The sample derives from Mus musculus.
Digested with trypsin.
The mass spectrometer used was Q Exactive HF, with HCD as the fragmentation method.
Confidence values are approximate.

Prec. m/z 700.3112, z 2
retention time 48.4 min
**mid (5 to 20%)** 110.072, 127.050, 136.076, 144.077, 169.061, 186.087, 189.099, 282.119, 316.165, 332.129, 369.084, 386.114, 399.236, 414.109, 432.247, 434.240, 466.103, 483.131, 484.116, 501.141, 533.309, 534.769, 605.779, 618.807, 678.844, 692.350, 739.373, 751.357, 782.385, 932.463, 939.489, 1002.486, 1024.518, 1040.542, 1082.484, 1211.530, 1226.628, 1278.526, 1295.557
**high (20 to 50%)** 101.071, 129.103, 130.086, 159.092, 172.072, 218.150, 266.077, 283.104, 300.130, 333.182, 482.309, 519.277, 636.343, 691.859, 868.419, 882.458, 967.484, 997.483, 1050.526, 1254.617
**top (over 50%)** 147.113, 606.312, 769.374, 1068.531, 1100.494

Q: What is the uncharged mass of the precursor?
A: The neutral mass is 1398.608 Da, from (m/z − 1.00728) × 2.

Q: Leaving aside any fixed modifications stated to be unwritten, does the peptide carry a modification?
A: No modifications to list.

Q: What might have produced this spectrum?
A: NGQCDLYSSVDAK, probability 99%

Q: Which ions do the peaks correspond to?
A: Imm-Q = 101.071, y(1)-H2O+ = 129.103, y(1)-NH3+ = 130.086, Imm-Y = 136.076, a(2)+ = 144.077, y(1)+ = 147.113, b(2)+ = 172.072, int GQ = 186.087, y(2)+ = 218.150, b(3)-H2O+ = 282.119, b(3)-NH3+ = 283.104, b(3)+ = 300.130, int CDL = 332.129, b(4)-NH3+ = 386.114, y(4)+ = 432.247, b(5)-NH3+ = 501.141, y(5)+ = 519.277, y(11)-H2O++ = 605.779, y(6)+ = 606.312, y(7)-H2O+ = 751.357, y(7)+ = 769.374, y(8)+ = 882.458, y(9)+ = 997.483, y(10)-H2O+ = 1082.484, y(10)+ = 1100.494, y(11)-NH3+ = 1211.530
Likely co-fragmented peptide: ELRPNEEVTWK/2 at m/z 700.86, with b(3)+ = 399.236, y(3)+ = 434.240, y(4)+ = 533.309, b(6)+ = 739.373, b(7)+ = 868.419, b(8)+ = 967.484, y(8)+ = 1002.486, b(9)+ = 1068.531, b(10)+ = 1254.617